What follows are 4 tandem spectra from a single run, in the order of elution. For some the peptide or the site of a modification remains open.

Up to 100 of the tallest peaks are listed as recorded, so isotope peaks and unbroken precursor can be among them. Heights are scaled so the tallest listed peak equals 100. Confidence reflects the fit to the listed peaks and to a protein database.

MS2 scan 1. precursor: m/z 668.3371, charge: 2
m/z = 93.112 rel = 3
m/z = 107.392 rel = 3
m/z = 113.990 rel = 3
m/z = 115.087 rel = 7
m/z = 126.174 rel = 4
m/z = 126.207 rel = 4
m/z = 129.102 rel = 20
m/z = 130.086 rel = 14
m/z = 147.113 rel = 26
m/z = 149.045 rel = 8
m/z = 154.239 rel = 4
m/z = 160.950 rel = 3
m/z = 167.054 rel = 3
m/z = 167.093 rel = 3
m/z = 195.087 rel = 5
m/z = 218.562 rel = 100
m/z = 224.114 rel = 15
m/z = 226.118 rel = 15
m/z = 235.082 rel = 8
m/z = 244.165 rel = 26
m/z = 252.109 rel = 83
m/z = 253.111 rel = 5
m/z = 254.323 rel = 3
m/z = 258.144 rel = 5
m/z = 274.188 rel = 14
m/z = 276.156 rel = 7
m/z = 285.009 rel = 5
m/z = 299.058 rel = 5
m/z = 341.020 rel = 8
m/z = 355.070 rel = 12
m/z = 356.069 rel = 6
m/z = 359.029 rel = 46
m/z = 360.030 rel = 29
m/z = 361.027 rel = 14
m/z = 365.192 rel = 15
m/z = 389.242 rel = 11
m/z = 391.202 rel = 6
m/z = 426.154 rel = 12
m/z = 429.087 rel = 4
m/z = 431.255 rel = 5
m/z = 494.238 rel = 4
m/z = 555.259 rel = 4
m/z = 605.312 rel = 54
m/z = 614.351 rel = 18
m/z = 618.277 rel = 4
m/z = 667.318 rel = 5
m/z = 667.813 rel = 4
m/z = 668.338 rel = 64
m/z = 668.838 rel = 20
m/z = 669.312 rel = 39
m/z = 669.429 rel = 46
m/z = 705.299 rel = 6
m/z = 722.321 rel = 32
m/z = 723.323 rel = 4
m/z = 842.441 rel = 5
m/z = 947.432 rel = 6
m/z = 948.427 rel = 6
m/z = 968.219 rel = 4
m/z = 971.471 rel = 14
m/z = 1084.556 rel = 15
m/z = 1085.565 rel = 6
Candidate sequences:
  GH[Carbamidomethyl]LENNPQLEK (confidence 0.60)
  [Carbamidomethyl]-GHLENNPQLEK (confidence 0.15)
  none of these (confidence 0.25)
The peaks do not settle the modification site.
Ions assigned under the best match:
y1-H2O: 129.102
y1-NH3: 130.086
y1: 147.113
a2: 224.114
b2: 252.109
b2+i: 253.111
y2-H2O: 258.144
y2: 276.156
b3: 365.192
y3: 389.242
b4: 494.238
y5: 614.351
precursor²⁺: 668.338
precursor²⁺+i: 668.838
b6-NH3: 705.299
b6: 722.321
b6+i: 723.323
y7: 842.441
b8: 947.432
b8+i: 948.427
y8: 971.471
y9: 1084.556
y9+i: 1085.565

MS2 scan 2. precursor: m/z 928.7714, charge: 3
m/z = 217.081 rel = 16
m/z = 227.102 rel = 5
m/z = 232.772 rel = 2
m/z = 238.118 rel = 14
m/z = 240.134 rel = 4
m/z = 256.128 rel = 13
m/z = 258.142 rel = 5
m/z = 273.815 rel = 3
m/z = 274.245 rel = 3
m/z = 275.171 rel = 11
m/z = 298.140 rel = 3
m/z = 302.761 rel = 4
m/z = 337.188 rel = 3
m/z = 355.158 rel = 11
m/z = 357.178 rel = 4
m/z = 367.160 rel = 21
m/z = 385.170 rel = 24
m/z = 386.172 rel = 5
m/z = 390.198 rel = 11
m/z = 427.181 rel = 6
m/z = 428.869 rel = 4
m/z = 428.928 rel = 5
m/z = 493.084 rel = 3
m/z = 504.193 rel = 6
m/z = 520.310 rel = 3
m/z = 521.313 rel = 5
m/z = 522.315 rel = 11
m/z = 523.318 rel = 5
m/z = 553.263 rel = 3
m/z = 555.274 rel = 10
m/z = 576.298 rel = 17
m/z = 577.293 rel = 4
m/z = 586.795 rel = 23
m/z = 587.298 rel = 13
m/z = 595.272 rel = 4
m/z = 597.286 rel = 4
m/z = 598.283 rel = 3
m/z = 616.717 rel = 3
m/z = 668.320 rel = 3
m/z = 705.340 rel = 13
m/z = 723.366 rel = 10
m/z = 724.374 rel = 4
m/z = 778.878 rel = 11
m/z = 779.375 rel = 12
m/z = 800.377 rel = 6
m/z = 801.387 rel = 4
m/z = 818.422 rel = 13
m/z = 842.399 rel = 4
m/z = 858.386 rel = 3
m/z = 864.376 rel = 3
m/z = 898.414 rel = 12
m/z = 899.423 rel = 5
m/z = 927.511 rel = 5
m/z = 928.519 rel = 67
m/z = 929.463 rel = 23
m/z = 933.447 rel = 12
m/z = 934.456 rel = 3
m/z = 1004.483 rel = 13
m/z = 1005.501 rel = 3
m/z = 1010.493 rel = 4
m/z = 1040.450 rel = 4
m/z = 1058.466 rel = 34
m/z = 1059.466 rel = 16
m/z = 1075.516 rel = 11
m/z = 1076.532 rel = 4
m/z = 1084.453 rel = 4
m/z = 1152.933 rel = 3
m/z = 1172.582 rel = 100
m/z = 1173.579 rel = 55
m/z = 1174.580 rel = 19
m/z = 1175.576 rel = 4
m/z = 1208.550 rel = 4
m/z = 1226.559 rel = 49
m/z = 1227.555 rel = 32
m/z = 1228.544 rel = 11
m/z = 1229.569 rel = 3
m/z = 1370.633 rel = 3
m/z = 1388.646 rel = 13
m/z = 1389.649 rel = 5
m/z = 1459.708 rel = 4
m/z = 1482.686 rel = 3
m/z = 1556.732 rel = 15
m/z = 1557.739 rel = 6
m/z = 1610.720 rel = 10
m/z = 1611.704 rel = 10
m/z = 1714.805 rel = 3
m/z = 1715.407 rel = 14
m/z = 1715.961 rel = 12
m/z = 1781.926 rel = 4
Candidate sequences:
  SETDAKPEAEPAPASEPAADLESVDQK selected as M+2 (confidence 0.99)
Modifications: none | Protein match: Synaptotagmin 1 (Syt1, P21521)
Ions assigned:
b2: 217.081
internal PE: 227.102
internal PAS-H2O: 238.118
internal APA: 240.134
internal PAS: 256.128
y2-NH3: 258.142
y2: 275.171
internal PEA: 298.140
internal PAPA: 337.188
internal PAAD: 355.158
internal PASE: 385.170
internal PASE+i: 386.172
y3: 390.198
internal PEAE: 427.181
b5: 504.193
internal PAPASE: 553.263
y5: 576.298
y11²⁺: 586.795
y11²⁺+i: 587.298
internal PEAEPA: 595.272
internal PAADLE: 597.286
y6: 705.340
y15²⁺: 778.878
y15²⁺+i: 779.375
y7: 818.422
b8: 858.386
y8: 933.447
y8+i: 934.456
y9: 1004.483
b10-H2O: 1040.450
b10: 1058.466
b10+i: 1059.466
y10: 1075.516
y11: 1172.582
y11+i: 1173.579
y11+2i: 1174.580
y11+3i: 1175.576
b12-H2O: 1208.550
b12: 1226.559
b12+i: 1227.555
y13-H2O: 1370.633
y13: 1388.646
y13+i: 1389.649
y14: 1459.708
y15: 1556.732
y15+i: 1557.739
b16: 1610.720

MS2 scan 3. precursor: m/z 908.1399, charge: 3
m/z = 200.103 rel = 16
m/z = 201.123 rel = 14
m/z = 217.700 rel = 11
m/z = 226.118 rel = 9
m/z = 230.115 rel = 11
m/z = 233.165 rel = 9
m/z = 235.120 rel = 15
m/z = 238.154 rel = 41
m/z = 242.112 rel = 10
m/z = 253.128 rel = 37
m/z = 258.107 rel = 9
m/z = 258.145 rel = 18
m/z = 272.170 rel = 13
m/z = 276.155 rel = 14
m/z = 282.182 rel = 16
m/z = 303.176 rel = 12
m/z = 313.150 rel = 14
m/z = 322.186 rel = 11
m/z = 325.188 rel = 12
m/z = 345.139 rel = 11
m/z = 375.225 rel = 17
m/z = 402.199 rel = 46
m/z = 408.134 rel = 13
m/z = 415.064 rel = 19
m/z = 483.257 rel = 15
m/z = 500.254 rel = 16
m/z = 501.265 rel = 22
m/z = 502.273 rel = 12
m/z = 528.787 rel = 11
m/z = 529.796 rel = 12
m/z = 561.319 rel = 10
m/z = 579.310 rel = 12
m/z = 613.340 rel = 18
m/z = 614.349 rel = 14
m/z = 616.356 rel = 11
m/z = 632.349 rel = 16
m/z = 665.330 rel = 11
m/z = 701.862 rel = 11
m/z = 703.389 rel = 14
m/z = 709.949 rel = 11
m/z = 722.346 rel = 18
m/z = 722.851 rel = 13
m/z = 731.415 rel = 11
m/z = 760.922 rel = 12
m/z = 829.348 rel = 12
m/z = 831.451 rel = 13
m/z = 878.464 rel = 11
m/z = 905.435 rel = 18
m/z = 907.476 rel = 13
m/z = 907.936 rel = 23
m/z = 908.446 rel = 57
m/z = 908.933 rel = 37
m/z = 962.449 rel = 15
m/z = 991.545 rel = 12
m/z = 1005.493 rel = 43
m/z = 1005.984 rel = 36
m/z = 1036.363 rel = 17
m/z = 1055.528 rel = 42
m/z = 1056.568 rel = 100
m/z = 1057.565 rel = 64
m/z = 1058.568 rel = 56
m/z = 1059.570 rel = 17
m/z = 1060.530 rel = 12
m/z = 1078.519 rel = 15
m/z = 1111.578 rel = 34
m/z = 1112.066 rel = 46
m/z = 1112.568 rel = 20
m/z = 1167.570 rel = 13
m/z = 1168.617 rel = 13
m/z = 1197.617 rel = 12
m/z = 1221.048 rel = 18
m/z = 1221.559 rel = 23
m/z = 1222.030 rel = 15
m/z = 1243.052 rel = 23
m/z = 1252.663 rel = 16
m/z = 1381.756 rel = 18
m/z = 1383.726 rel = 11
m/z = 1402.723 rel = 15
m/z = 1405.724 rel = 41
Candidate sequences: none found

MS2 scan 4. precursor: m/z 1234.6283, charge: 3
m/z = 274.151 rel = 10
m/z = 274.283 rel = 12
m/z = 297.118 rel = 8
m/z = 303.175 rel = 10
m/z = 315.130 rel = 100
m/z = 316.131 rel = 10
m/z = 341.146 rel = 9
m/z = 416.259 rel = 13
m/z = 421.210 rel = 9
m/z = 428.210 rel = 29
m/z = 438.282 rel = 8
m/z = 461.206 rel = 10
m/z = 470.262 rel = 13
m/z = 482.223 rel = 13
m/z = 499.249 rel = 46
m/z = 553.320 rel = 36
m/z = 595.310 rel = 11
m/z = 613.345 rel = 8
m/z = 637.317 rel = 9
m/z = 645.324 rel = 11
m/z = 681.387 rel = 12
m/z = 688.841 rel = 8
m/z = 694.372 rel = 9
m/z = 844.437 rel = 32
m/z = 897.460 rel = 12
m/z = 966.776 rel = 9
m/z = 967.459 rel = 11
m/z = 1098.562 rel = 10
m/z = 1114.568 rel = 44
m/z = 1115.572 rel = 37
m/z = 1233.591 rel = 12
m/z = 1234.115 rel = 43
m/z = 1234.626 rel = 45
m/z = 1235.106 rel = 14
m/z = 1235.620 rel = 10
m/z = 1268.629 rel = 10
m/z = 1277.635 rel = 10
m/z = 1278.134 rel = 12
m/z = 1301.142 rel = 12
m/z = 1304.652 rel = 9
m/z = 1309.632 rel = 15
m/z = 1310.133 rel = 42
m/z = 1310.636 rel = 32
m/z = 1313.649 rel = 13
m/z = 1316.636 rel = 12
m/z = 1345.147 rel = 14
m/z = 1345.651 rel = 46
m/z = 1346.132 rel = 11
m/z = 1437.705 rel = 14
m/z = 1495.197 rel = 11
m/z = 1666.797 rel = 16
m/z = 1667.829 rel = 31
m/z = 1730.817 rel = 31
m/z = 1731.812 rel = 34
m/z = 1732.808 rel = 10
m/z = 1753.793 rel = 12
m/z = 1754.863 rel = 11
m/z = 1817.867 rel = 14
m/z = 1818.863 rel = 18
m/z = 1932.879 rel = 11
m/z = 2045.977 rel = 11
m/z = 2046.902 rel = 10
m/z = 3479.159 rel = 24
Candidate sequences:
  NEAIALVDAIAPTDFILN[Deamidated]SPLGM[Oxidation]SDGNVYQHLQR selected as M+2 (confidence 0.80)
  NEAIALVDAIAPTDFILNSPLGM[Oxidation]SDGNVYQHLQR selected as M+3 (confidence 0.10)
Either deamidation, or the instrument picked a heavier isotope.
Protein match: Acyl-coenzyme A oxidase (Acox3, B7Z028)
Ions assigned under the best match:
b3-H2O: 297.118
y2: 303.175
b3: 315.130
b3+i: 316.131
y3: 416.259
b4: 428.210
b5-NH3: 482.223
b5: 499.249
y4: 553.320
b6-NH3: 595.310
y5: 681.387
b7-NH3: 694.372
y6: 844.437
b9: 897.460
y9: 1114.568
y9+i: 1115.572
y23-CH4SO²⁺: 1278.134
y23-H2O²⁺: 1301.142
y23²⁺: 1310.133
y23²⁺+i: 1310.636
y24-CH4SO²⁺: 1313.649
y11: 1316.636
y24²⁺: 1345.651
y26²⁺: 1437.705
y27²⁺: 1495.197
y15: 1730.817
y15+i: 1731.812
y15+2i: 1732.808
b33-NH3²⁺: 1754.863
y16: 1817.867
y16+i: 1818.863
y17: 1932.879
y18: 2045.977

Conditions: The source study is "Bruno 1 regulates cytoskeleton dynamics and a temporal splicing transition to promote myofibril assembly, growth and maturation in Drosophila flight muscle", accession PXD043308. In terms of species, the sample is from Drosophila melanogaster. Experimental condition: material: flight muscle. The peptides result from digestion with trypsin. These are HCD spectra acquired on Q Exactive HF.